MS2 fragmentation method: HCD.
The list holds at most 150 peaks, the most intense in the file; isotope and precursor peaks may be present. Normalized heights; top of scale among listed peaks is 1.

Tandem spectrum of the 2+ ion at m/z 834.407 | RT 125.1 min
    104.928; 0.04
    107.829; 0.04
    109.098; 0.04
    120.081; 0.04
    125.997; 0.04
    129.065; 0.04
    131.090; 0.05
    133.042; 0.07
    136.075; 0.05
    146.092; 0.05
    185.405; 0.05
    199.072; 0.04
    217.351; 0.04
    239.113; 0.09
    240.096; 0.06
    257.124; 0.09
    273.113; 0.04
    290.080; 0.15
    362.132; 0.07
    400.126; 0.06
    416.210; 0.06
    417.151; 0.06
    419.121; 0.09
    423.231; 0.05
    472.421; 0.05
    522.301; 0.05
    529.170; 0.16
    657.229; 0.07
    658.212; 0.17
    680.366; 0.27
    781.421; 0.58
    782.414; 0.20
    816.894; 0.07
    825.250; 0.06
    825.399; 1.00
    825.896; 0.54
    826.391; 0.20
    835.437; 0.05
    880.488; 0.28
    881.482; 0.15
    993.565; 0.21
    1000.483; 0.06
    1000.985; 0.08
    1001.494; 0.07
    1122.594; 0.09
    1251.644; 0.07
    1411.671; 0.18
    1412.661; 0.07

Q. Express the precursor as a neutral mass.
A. 1666.799 Da, obtained as 2 × (m/z − 1.00728).

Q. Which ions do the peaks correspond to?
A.
120.081  immonium F
133.042  immonium C(cam)
239.113  b2-H2O+
240.096  b2-NH3+
257.124  b2+
290.080  int(C[+57.0215]E)
400.126  b3-NH3+
417.151  b3+
419.121  int(C[+57.0215]EE)
423.231  y3+
522.301  y4+
529.170  b4-NH3+
657.229  b5-H2O+
658.212  b5-NH3+
680.366  y6+
781.421  y7+
825.399  prec-H2O++
825.896  prec-H2O++ 13C
826.391  prec-H2O++ 13C2
880.488  y8+
993.565  y9+
1122.594  y10+
1251.644  y11+
1411.671  y12+

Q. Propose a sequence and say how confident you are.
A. QQC[+57.0215]EELVTGTVRTF
Posterior probability: 99%
Next best: none close

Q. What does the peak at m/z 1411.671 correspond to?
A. m/z 1411.671 represents y12+, namely the last 12 residues (CEELVTGTVRTF), charge 1+.

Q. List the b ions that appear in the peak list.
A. b2 and b3.